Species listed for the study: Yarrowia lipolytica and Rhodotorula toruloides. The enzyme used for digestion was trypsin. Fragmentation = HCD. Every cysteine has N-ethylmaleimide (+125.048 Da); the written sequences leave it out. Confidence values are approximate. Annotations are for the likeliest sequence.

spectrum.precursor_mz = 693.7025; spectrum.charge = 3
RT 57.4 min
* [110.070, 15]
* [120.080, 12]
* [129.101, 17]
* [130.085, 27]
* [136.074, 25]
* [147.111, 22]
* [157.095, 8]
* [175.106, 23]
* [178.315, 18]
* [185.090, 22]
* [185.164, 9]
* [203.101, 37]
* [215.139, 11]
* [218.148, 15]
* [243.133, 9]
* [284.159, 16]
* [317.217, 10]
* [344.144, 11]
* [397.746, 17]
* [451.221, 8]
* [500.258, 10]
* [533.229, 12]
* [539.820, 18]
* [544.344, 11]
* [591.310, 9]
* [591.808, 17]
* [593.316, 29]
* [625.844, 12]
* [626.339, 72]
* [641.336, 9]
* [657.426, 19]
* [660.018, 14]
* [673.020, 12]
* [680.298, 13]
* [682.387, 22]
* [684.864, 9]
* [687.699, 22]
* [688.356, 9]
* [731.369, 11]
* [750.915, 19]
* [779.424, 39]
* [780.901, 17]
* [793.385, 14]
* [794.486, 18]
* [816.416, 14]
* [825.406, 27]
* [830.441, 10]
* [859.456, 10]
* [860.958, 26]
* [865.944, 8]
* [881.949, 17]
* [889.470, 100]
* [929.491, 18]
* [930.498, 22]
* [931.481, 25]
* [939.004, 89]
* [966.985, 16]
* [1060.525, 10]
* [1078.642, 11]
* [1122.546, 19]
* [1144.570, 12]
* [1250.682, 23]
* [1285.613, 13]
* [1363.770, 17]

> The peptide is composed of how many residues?
It has 20 residues.

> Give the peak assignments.
147.111 is y1; 218.148 is y2; 317.217 is y3; 544.344 is y5; 657.426 is y6; 794.486 is y7; 397.746 is y7²⁺; 1078.642 is y10; 539.820 is y10²⁺; 1250.682 is y12; 625.844 is y12²⁺; 1363.770 is y13; 682.387 is y13²⁺; 750.915 is y14²⁺; 779.424 is y15²⁺; 860.958 is y16²⁺; 889.470 is y17²⁺; 593.316 is y17³⁺; 939.004 is y18²⁺; 626.339 is y18³⁺; 660.018 is y19³⁺; 203.101 is b2; 1285.613 is b13; 825.406 is b16²⁺; 881.949 is b17²⁺; 931.481 is b18²⁺; 129.101 is y1-H2O; 130.085 is y1-NH3; 930.498 is y18-NH3²⁺; 185.090 is b2-H2O; 284.159 is b3-H2O; 175.106 is a2; 687.699 is precursor-H2O³⁺; 157.095 is int. VG; 110.070 is immonium H; 136.074 is immonium Y

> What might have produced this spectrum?
TTVGYGHIGDGNLHINIVAK [99%]